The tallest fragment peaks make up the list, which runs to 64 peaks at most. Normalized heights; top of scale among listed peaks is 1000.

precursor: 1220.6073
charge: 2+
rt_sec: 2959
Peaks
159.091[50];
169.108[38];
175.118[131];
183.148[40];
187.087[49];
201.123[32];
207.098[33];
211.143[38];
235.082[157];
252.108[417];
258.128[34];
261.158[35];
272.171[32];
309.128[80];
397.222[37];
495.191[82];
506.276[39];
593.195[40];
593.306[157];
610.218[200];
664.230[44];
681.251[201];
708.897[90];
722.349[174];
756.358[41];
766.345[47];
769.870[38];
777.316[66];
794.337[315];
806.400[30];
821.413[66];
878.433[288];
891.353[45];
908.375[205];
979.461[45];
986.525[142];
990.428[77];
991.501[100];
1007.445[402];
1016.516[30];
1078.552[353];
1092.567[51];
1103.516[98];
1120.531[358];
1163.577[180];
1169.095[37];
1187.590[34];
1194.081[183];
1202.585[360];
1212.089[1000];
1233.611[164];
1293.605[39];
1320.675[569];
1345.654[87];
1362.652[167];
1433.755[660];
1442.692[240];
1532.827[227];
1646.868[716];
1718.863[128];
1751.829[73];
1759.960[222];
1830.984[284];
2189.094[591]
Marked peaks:
175.12 y1 +R
506.28 y4 +SMI
593.31 y5 +S
722.35 y6 +E
821.41 y7 +V
878.43 y8 +G
1078.55 y10 +SL
1320.68 y12 +IE
1433.76 y13 +I
1532.83 y14 +V
1646.87 y15 +N
1759.96 y16 +I
1830.98 y17 +A
2189.09 y21
1163.58 y22^2 +H
252.11 b2 +NH
309.13 b3 +G
495.19 b5 +GE
610.22 b6 +D
681.25 b7 +A
794.34 b8 +I
908.38 b9 +N
1007.45 b10 +V
1120.53 b11 +I
1233.61 b12 +I
1362.65 b13 +E
1718.86 b17
235.08 b2-NH3
593.20 b6-NH3
664.23 b7-NH3
777.32 b8-NH3
891.35 b9-NH3
990.43 b10-NH3
1103.52 b11-NH3
766.35 a8
1212.09 parent-NH3^2
201.12 internal-SL
Interpretation: NHGGEDAINVIIESLGVESSMIR
Assignment confidence: 0.99
Alternatives: nothing close
Mods: none; Calculated monoisotopic mass: 2439.2064 Da; Bond coverage: 18 of 22; Order taken from the database: G4-E5, S14-L15, S20-I22

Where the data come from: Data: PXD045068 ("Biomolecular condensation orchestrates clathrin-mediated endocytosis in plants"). The sample material stems from Arabidopsis thaliana. Sample conditions: strain: PSB-D; material: cell suspension culture. Digested with trypsin. The instrument was Q Exactive.